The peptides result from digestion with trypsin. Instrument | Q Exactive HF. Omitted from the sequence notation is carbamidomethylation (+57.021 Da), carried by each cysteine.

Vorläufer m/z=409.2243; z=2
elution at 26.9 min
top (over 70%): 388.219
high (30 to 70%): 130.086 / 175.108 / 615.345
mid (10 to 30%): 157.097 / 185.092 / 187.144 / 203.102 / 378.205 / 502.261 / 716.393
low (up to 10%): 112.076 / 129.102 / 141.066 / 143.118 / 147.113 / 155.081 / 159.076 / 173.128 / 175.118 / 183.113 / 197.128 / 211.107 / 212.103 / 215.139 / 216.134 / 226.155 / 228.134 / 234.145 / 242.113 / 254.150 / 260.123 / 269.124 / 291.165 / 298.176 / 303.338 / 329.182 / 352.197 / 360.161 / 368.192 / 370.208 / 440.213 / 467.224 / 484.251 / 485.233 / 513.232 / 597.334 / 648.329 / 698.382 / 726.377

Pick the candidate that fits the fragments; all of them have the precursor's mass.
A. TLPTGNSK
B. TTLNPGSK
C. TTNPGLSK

The answer is B.

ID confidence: almost certain, 99%
Interpreted peaks: y1-H2O (129.102) | y1-NH3 (130.086) | y1 (147.113) | PG internal (155.081) | a2 (175.108) | b2-H2O (185.092) | TL-CO internal (187.144) | TL-H2O internal (197.128) | b2 (203.102) | NP internal (212.103) | TL internal (215.139) | y2-H2O (216.134) | LN internal (228.134) | y2 (234.145) | PGS internal (242.113) | NPG internal (269.124) | y3 (291.165) | b3-H2O (298.176) | TLN internal (329.182) | y4-H2O (370.208) | y4 (388.219) | y5-H2O (484.251) | y5-NH3 (485.233) | y5 (502.261) | y6-H2O (597.334) | y6 (615.345) | y7-H2O (698.382) | y7 (716.393)